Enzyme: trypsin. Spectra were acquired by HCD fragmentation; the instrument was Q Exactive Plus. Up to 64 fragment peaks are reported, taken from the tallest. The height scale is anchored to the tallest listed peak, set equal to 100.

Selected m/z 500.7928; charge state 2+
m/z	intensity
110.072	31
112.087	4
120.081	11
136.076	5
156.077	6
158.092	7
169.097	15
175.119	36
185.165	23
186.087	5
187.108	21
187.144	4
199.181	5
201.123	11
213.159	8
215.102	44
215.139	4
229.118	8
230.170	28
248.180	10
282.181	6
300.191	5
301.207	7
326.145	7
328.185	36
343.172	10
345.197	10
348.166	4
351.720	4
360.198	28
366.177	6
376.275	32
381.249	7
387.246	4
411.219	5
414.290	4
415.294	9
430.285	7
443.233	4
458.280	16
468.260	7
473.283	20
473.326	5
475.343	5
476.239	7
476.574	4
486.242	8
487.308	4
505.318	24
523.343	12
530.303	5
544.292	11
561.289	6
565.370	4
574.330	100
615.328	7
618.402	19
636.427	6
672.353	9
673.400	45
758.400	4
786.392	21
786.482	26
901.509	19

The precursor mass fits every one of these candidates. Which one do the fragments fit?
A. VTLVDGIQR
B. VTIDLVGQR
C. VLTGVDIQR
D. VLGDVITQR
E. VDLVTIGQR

E, which is VDLVTIGQR. Looking at matched b and y ions, we get 4 for A, 4 for B, 3 for C, 3 for D and 9 for E.

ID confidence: 99%
Fragment annotation: y5 = 574.33, y6 = 673.40, b2 = 215.10, b3 = 328.19, y1 = 175.12, y3 = 360.20, y7 = 786.48, int LV-28 = 185.17, a2 = 187.11, y4 = 473.28, y8 = 901.51, int VT = 201.12, y3-17 = 343.17, int LV = 213.16, int DL = 229.12, y1-17 = 158.09, a3 = 300.19, int GQ = 186.09, int TI-28 = 187.14, int TI = 215.14, imm R-17 = 112.09